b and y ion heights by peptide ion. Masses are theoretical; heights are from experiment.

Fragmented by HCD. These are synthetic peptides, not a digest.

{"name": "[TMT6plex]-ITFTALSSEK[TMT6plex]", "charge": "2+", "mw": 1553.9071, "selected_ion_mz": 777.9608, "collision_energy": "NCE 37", "peak_list": [
  {"mz": 343.254, "intensity": 100, "label": "b1"},
  {"mz": 376.276, "intensity": 72, "label": "y1"},
  {"mz": 444.302, "intensity": 65, "label": "b2"},
  {"mz": 505.318, "intensity": 26, "label": "y2"},
  {"mz": 591.370, "intensity": 40, "label": "b3"},
  {"mz": 592.350, "intensity": 48, "label": "y3"},
  {"mz": 679.382, "intensity": 75, "label": "y4"},
  {"mz": 692.418, "intensity": 57, "label": "b4"},
  {"mz": 763.455, "intensity": 65, "label": "b5"},
  {"mz": 792.466, "intensity": 41, "label": "y5"},
  {"mz": 863.504, "intensity": 41, "label": "y6"},
  {"mz": 876.539, "intensity": 37, "label": "b6"},
  {"mz": 963.571, "intensity": 20, "label": "b7"},
  {"mz": 964.551, "intensity": 44, "label": "y7"},
  {"mz": 1050.603, "intensity": 4, "label": "b8"},
  {"mz": 1111.620, "intensity": 23, "label": "y8"},
  {"mz": 1179.646, "intensity": 11, "label": "b9"},
  {"mz": 1212.667, "intensity": 53, "label": "y9"}
]}

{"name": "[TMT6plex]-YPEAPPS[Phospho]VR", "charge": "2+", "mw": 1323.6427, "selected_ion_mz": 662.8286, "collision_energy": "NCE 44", "peak_list": [
  {"mz": 175.119, "intensity": 73, "label": "y1"},
  {"mz": 274.187, "intensity": 23, "label": "y2"},
  {"mz": 393.234, "intensity": 100, "label": "b1"},
  {"mz": 490.286, "intensity": 9, "label": "b2"},
  {"mz": 619.329, "intensity": 73, "label": "b3"},
  {"mz": 690.366, "intensity": 56, "label": "b4"}
]}

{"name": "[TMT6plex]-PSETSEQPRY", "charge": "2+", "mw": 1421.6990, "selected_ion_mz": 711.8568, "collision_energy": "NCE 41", "peak_list": [
  {"mz": 338.182, "intensity": 8, "label": "y2"},
  {"mz": 414.255, "intensity": 19, "label": "b2"},
  {"mz": 435.235, "intensity": 45, "label": "y3"},
  {"mz": 543.298, "intensity": 49, "label": "b3"},
  {"mz": 563.294, "intensity": 56, "label": "y4"},
  {"mz": 621.320, "intensity": 13, "label": "b9^2"},
  {"mz": 644.345, "intensity": 41, "label": "b4"},
  {"mz": 692.336, "intensity": 8, "label": "y5"},
  {"mz": 731.377, "intensity": 52, "label": "b5"},
  {"mz": 779.368, "intensity": 20, "label": "y6"},
  {"mz": 860.420, "intensity": 100, "label": "b6"},
  {"mz": 880.416, "intensity": 48, "label": "y7"},
  {"mz": 988.478, "intensity": 64, "label": "b7"},
  {"mz": 1009.458, "intensity": 13, "label": "y8"},
  {"mz": 1096.491, "intensity": 29, "label": "y9"}
]}

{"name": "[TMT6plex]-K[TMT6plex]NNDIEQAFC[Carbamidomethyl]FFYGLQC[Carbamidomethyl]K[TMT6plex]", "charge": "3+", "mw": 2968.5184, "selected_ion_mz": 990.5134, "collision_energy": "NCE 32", "peak_list": [
  {"mz": 376.276, "intensity": 29, "label": "y1"},
  {"mz": 465.774, "intensity": 52, "label": "b4^2"},
  {"mz": 522.316, "intensity": 11, "label": "b5^2"},
  {"mz": 536.306, "intensity": 44, "label": "y2"},
  {"mz": 586.837, "intensity": 40, "label": "b6^2"},
  {"mz": 650.867, "intensity": 69, "label": "b7^2"},
  {"mz": 664.365, "intensity": 42, "label": "y3"},
  {"mz": 686.385, "intensity": 100, "label": "b8^2"},
  {"mz": 759.919, "intensity": 64, "label": "b9^2"},
  {"mz": 777.449, "intensity": 16, "label": "y4"},
  {"mz": 834.471, "intensity": 84, "label": "y5"},
  {"mz": 839.935, "intensity": 70, "label": "b10^2"},
  {"mz": 913.469, "intensity": 45, "label": "b11^2"},
  {"mz": 930.541, "intensity": 14, "label": "b4"},
  {"mz": 987.003, "intensity": 35, "label": "b12^2"},
  {"mz": 997.534, "intensity": 49, "label": "y6"},
  {"mz": 1043.625, "intensity": 6, "label": "b5"},
  {"mz": 1068.535, "intensity": 10, "label": "b13^2"},
  {"mz": 1097.046, "intensity": 12, "label": "b14^2"},
  {"mz": 1144.602, "intensity": 29, "label": "y7"},
  {"mz": 1153.588, "intensity": 7, "label": "b15^2"},
  {"mz": 1172.668, "intensity": 6, "label": "b6"},
  {"mz": 1291.671, "intensity": 13, "label": "y8"},
  {"mz": 1300.726, "intensity": 6, "label": "b7"},
  {"mz": 1371.763, "intensity": 11, "label": "b8"},
  {"mz": 1451.701, "intensity": 11, "label": "y9"},
  {"mz": 1518.832, "intensity": 5, "label": "b9"},
  {"mz": 1669.807, "intensity": 6, "label": "y11"}
]}

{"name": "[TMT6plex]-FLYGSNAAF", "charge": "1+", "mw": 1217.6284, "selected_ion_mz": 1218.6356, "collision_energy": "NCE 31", "peak_list": [
  {"mz": 377.239, "intensity": 75, "label": "b1"},
  {"mz": 490.323, "intensity": 100, "label": "b2"},
  {"mz": 653.386, "intensity": 73, "label": "b3"},
  {"mz": 710.407, "intensity": 45, "label": "b4"},
  {"mz": 729.320, "intensity": 2, "label": "y7"},
  {"mz": 797.440, "intensity": 38, "label": "b5"},
  {"mz": 842.404, "intensity": 2, "label": "y8"},
  {"mz": 911.482, "intensity": 90, "label": "b6"},
  {"mz": 982.520, "intensity": 79, "label": "b7"},
  {"mz": 1053.557, "intensity": 48, "label": "b8"}
]}

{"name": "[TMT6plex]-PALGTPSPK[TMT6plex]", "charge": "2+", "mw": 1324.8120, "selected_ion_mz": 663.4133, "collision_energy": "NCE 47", "peak_list": [
  {"mz": 327.223, "intensity": 6, "label": "b1"},
  {"mz": 376.276, "intensity": 26, "label": "y1"},
  {"mz": 398.260, "intensity": 71, "label": "b2"},
  {"mz": 473.328, "intensity": 100, "label": "y2"},
  {"mz": 511.344, "intensity": 30, "label": "b3"},
  {"mz": 560.361, "intensity": 13, "label": "y3"},
  {"mz": 568.366, "intensity": 33, "label": "b4"},
  {"mz": 657.413, "intensity": 32, "label": "y4"},
  {"mz": 669.413, "intensity": 15, "label": "b5"},
  {"mz": 758.461, "intensity": 3, "label": "y5"},
  {"mz": 815.482, "intensity": 4, "label": "y6"},
  {"mz": 853.498, "intensity": 2, "label": "b7"},
  {"mz": 928.567, "intensity": 2, "label": "y7"}
]}

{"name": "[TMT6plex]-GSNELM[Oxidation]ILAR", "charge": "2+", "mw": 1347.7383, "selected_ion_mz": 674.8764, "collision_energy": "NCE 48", "peak_list": [
  {"mz": 175.119, "intensity": 72, "label": "y1"},
  {"mz": 246.156, "intensity": 11, "label": "y2"},
  {"mz": 287.192, "intensity": 12, "label": "b1"},
  {"mz": 359.240, "intensity": 10, "label": "y3"},
  {"mz": 374.224, "intensity": 11, "label": "b2"},
  {"mz": 472.324, "intensity": 11, "label": "y4"},
  {"mz": 488.267, "intensity": 28, "label": "b3"},
  {"mz": 617.309, "intensity": 100, "label": "b4"},
  {"mz": 730.393, "intensity": 48, "label": "b5"},
  {"mz": 877.429, "intensity": 3, "label": "b6"}
]}

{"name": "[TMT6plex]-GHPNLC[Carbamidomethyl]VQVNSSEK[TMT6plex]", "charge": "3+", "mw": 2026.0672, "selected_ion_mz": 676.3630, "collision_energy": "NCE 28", "peak_list": [
  {"mz": 318.177, "intensity": 23, "label": "b4^2"},
  {"mz": 374.719, "intensity": 26, "label": "b5^2"},
  {"mz": 376.276, "intensity": 23, "label": "y1"},
  {"mz": 424.251, "intensity": 28, "label": "b2"},
  {"mz": 454.734, "intensity": 60, "label": "b6^2"},
  {"mz": 504.268, "intensity": 44, "label": "b7^2"},
  {"mz": 505.318, "intensity": 12, "label": "y2"},
  {"mz": 510.780, "intensity": 2, "label": "y7^2"},
  {"mz": 568.298, "intensity": 100, "label": "b8^2"},
  {"mz": 592.350, "intensity": 25, "label": "y3"},
  {"mz": 617.832, "intensity": 31, "label": "b9^2"},
  {"mz": 635.346, "intensity": 8, "label": "b4"},
  {"mz": 674.853, "intensity": 12, "label": "b10^2"},
  {"mz": 679.382, "intensity": 38, "label": "y4"},
  {"mz": 718.369, "intensity": 7, "label": "b11^2"},
  {"mz": 748.430, "intensity": 11, "label": "b5"},
  {"mz": 753.893, "intensity": 3, "label": "y11^2"},
  {"mz": 793.425, "intensity": 74, "label": "y5"},
  {"mz": 802.419, "intensity": 3, "label": "y12^2"},
  {"mz": 892.494, "intensity": 36, "label": "y6"},
  {"mz": 908.461, "intensity": 9, "label": "b6"},
  {"mz": 1007.529, "intensity": 11, "label": "b7"},
  {"mz": 1020.552, "intensity": 23, "label": "y7"},
  {"mz": 1119.621, "intensity": 6, "label": "y8"},
  {"mz": 1135.588, "intensity": 6, "label": "b8"},
  {"mz": 1279.651, "intensity": 3, "label": "y9"}
]}

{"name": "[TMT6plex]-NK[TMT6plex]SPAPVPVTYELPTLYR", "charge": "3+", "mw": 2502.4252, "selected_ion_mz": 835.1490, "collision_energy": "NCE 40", "peak_list": [
  {"mz": 175.119, "intensity": 38, "label": "y1"},
  {"mz": 325.187, "intensity": 1, "label": "y5^2"},
  {"mz": 338.182, "intensity": 5, "label": "y2"},
  {"mz": 344.213, "intensity": 8, "label": "b1"},
  {"mz": 351.239, "intensity": 10, "label": "b2^2"},
  {"mz": 394.755, "intensity": 53, "label": "b3^2"},
  {"mz": 443.282, "intensity": 5, "label": "b4^2"},
  {"mz": 451.266, "intensity": 4, "label": "y3"},
  {"mz": 478.800, "intensity": 100, "label": "b5^2"},
  {"mz": 527.326, "intensity": 15, "label": "b6^2"},
  {"mz": 552.314, "intensity": 3, "label": "y4"},
  {"mz": 576.861, "intensity": 30, "label": "b7^2"},
  {"mz": 625.387, "intensity": 2, "label": "b8^2"},
  {"mz": 649.367, "intensity": 23, "label": "y5"},
  {"mz": 674.921, "intensity": 2, "label": "b9^2"},
  {"mz": 701.471, "intensity": 11, "label": "b2"},
  {"mz": 725.445, "intensity": 2, "label": "b10^2"},
  {"mz": 762.451, "intensity": 23, "label": "y6"},
  {"mz": 788.503, "intensity": 15, "label": "b3"},
  {"mz": 858.472, "intensity": 2, "label": "y15^2"},
  {"mz": 871.498, "intensity": 2, "label": "b12^2"},
  {"mz": 891.493, "intensity": 8, "label": "y7"},
  {"mz": 956.593, "intensity": 17, "label": "b5"},
  {"mz": 1053.646, "intensity": 2, "label": "b6"},
  {"mz": 1054.557, "intensity": 10, "label": "y8"},
  {"mz": 1152.714, "intensity": 5, "label": "b7"},
  {"mz": 1155.604, "intensity": 18, "label": "y9"},
  {"mz": 1254.673, "intensity": 6, "label": "y10"},
  {"mz": 1351.726, "intensity": 23, "label": "y11"},
  {"mz": 1450.794, "intensity": 2, "label": "y12"},
  {"mz": 1547.847, "intensity": 3, "label": "y13"}
]}

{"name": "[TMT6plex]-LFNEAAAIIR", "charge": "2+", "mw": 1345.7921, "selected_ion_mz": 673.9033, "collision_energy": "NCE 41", "peak_list": [
  {"mz": 175.119, "intensity": 100, "label": "y1"},
  {"mz": 288.203, "intensity": 12, "label": "y2"},
  {"mz": 343.254, "intensity": 65, "label": "b1"},
  {"mz": 401.287, "intensity": 6, "label": "y3"},
  {"mz": 472.324, "intensity": 8, "label": "y4"},
  {"mz": 490.323, "intensity": 30, "label": "b2"},
  {"mz": 543.361, "intensity": 10, "label": "y5"},
  {"mz": 604.366, "intensity": 21, "label": "b3"},
  {"mz": 614.398, "intensity": 32, "label": "y6"},
  {"mz": 733.408, "intensity": 53, "label": "b4"},
  {"mz": 743.441, "intensity": 11, "label": "y7"},
  {"mz": 804.445, "intensity": 41, "label": "b5"},
  {"mz": 857.484, "intensity": 18, "label": "y8"},
  {"mz": 875.482, "intensity": 58, "label": "b6"},
  {"mz": 946.520, "intensity": 60, "label": "b7"},
  {"mz": 1004.552, "intensity": 36, "label": "y9"},
  {"mz": 1059.604, "intensity": 10, "label": "b8"}
]}

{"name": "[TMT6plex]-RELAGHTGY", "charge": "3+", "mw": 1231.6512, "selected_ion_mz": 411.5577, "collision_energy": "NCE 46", "peak_list": [
  {"mz": 182.081, "intensity": 64, "label": "y1"},
  {"mz": 193.639, "intensity": 28, "label": "b1^2"},
  {"mz": 239.103, "intensity": 23, "label": "y2"},
  {"mz": 258.161, "intensity": 60, "label": "b2^2"},
  {"mz": 314.703, "intensity": 26, "label": "b3^2"},
  {"mz": 350.221, "intensity": 42, "label": "b4^2"},
  {"mz": 378.732, "intensity": 100, "label": "b5^2"},
  {"mz": 386.271, "intensity": 17, "label": "b1"},
  {"mz": 515.314, "intensity": 18, "label": "b2"},
  {"mz": 628.398, "intensity": 23, "label": "b3"},
  {"mz": 699.435, "intensity": 25, "label": "b4"},
  {"mz": 756.457, "intensity": 37, "label": "b5"}
]}

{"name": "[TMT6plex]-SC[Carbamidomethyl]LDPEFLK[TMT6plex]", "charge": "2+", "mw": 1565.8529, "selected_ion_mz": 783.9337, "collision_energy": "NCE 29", "peak_list": [
  {"mz": 317.202, "intensity": 3, "label": "b1"},
  {"mz": 376.276, "intensity": 12, "label": "y1"},
  {"mz": 477.233, "intensity": 4, "label": "b2"},
  {"mz": 489.360, "intensity": 4, "label": "y2"},
  {"mz": 590.317, "intensity": 4, "label": "b3"},
  {"mz": 636.428, "intensity": 8, "label": "y3"},
  {"mz": 705.344, "intensity": 100, "label": "b4"},
  {"mz": 765.471, "intensity": 1, "label": "y4"},
  {"mz": 862.524, "intensity": 88, "label": "y5"},
  {"mz": 931.439, "intensity": 6, "label": "b6"},
  {"mz": 977.551, "intensity": 5, "label": "y6"},
  {"mz": 1078.508, "intensity": 4, "label": "b7"},
  {"mz": 1090.635, "intensity": 3, "label": "y7"},
  {"mz": 1191.592, "intensity": 6, "label": "b8"},
  {"mz": 1250.665, "intensity": 3, "label": "y8"}
]}